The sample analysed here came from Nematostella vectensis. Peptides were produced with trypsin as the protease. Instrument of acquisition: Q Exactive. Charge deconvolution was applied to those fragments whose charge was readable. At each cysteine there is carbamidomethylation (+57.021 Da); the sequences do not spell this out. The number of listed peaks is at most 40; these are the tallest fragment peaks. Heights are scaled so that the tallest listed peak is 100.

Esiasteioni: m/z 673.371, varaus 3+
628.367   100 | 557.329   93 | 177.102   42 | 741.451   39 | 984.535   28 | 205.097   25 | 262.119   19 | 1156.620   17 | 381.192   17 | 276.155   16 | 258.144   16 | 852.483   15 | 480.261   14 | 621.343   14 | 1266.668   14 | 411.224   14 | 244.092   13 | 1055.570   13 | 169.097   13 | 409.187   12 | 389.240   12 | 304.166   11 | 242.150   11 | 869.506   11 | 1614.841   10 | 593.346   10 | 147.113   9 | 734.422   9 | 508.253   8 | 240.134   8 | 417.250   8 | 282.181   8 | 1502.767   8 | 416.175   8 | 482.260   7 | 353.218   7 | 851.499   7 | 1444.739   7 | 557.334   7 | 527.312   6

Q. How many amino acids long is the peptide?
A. Peptide length = 19 residues.

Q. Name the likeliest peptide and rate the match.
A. GFGFVLLQTADQIAPAIEK - 99%

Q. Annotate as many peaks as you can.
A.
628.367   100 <y6> | 557.329   93 <y5> | 177.102   42 <a2> | 741.451   39 <y7> | 984.535   28 <y9> | 205.097   25 <b2> | 262.119   19 <b3> | 1156.620   17 <y11> | 381.192   17 <a4> | 276.155   16 <y2> | 258.144   16 <y2-H2O> | 852.483   15 <y8-NH3> | 480.261   14 <a5> | 621.343   14 <b6> | 1266.668   14 <y12-H2O> | 411.224   14 <internal PAIE> | 244.092   13 <internal DQ> | 1055.570   13 <y10> | 169.097   13 <internal AP> | 409.187   12 <b4> | 389.240   12 <y3> | 304.166   11 <internal GFV> | 242.150   11 <internal LQ> | 869.506   11 <y8> | 1614.841   10 <n/a> | 593.346   10 <a6> | 147.113   9 <y1> | 734.422   9 <b7> | 508.253   8 <b5> | 240.134   8 <internal APA> | 417.250   8 <internal GFVL> | 282.181   8 <internal IAP> | 1502.767   8 <n/a> | 416.175   8 <internal QTAD> | 482.260   7 <n/a> | 353.218   7 <internal IAPA> | 851.499   7 <y8-H2O> | 1444.739   7 <b14-NH3> | 557.334   7 <n/a> | 527.312   6 <n/a>

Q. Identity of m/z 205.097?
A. The peak at m/z 205.097 comes from b2, that is, the first 2 residues (GF), charge 1+.

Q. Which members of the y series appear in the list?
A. y1, y2, y3, y5, y6, y7, y8, y9, y10 and y11.

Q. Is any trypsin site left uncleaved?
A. None.

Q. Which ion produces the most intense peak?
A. m/z 628.367 is due to y6, that is, the last 6 residues (APAIEK), charge 1+.